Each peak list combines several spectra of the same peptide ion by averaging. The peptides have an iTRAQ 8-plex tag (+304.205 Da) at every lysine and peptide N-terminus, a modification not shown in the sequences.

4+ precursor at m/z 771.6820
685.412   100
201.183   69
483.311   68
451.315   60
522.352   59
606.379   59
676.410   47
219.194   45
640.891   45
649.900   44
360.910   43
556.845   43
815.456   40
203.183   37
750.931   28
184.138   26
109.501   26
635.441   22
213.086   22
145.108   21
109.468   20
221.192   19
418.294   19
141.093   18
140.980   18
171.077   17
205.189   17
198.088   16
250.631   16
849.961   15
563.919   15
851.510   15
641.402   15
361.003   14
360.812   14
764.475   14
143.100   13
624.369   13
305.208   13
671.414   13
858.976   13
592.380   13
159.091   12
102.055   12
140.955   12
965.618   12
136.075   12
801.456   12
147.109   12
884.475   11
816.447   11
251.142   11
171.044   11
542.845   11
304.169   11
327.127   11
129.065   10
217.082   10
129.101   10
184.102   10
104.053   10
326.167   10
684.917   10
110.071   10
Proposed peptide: LKDFVSAMESSSTIQSEIAK, secure
PTMs: only the fixed ones; Elemental formula: C114[13C]21H227N32[15N]3O43S; Monoisotopic mass: 3082.6988 Da; Matched intensity: 47%; Bond coverage: 14 of 19; Protein: Serine hydroxymethyltransferase 1, mitochondrial (SHM1, Q9SZJ5); Protein positions: 472-491; Protein's organism: Arabidopsis thaliana; Order not fixed by the main ion series: K2-D3, S11-Q15
Assigned peaks: {"451.315": "y1", "522.352": "y2", "635.441": "y3", "764.475": "y4", "851.510": "y5", "418.294": "b1", "965.618": "b3", "483.311": "b3++", "556.845": "b4++", "606.379": "b5++", "649.900": "b6++", "685.412": "b7++", "750.931": "b8++", "815.456": "b9++", "858.976": "b10++", "676.410": "b7-H2O++", "849.961": "b10-H2O++", "217.082": "internal ES", "102.055": "Imm-E", "104.053": "Imm-M", "305.208": "whole tag"}

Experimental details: Organism of origin: Arabidopsis thaliana. Precursors were fragmented using HCD.